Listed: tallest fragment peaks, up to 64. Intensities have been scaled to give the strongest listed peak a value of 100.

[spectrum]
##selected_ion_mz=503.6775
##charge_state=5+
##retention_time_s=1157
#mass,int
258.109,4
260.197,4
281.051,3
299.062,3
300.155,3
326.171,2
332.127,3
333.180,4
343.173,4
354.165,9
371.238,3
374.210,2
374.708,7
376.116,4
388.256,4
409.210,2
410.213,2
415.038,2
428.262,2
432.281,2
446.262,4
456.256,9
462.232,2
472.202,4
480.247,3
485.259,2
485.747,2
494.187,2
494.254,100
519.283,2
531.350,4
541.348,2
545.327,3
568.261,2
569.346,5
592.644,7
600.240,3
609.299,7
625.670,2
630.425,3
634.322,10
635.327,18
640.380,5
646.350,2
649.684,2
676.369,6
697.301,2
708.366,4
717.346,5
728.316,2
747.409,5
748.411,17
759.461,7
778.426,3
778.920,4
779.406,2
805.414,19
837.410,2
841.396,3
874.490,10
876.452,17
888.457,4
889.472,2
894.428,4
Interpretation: RGEIIAVGYGSEKPLVKPDDTAAK [possible, 45%]
Precursor neutral mass: 2513.351 Da
Ion assignments:
b4: 456.256
y17 3+: 592.644
b6: 640.380
y7: 717.346
b5: 569.346
y15 2+ 13C: 778.920
y17 2+: 888.457
b3: 343.173
y15 2+: 778.426
y18 3+: 625.670
a5: 541.348
a4: 428.262
y15 3+: 519.283

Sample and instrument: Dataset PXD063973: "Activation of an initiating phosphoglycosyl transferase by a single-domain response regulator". Sample from Myxococcus xanthus DK 1622. Conditions of this sample: strain: DK1622 background; material: cells. The digesting enzyme was trypsin. Data were collected with HCD fragmentation on Orbitrap Exploris 480.